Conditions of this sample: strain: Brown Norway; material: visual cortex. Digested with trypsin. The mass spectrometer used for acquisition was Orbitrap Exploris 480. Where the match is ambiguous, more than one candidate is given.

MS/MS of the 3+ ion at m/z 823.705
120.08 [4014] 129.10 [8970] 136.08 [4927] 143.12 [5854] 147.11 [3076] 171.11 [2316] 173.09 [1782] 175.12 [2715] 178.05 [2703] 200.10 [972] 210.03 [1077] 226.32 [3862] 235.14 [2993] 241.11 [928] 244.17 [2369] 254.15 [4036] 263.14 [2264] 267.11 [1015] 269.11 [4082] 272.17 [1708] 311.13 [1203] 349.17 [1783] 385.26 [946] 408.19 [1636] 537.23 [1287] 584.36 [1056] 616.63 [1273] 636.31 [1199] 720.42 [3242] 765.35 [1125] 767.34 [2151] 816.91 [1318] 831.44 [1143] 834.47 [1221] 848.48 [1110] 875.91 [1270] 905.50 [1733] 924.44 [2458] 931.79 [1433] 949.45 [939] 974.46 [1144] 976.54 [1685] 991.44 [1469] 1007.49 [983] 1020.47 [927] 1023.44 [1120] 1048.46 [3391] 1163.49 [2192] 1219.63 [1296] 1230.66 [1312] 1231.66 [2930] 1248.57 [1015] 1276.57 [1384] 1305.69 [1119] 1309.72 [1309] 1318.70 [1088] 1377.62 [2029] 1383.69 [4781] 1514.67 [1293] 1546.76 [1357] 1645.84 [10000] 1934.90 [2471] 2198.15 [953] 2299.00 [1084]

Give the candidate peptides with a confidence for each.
{"AVFGC(+57.02)HETYKLDGPEEVEC(+57.02)TK": "99%"}

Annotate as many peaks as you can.
- 120.08: imm(F)
- 129.10: y1-H2O+
- 136.08: imm(Y)
- 143.12: a2+
- 147.11: y1+
- 171.11: b2+
- 408.19: y3+
- 537.23: y4+
- 636.31: y5+
- 765.35: y6+
- 991.44: y8+
- 1048.46: y9+
- 1163.49: y10+
- 1276.57: y11+
- 1934.90: y16+
- 2299.00: y19+

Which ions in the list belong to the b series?
b2.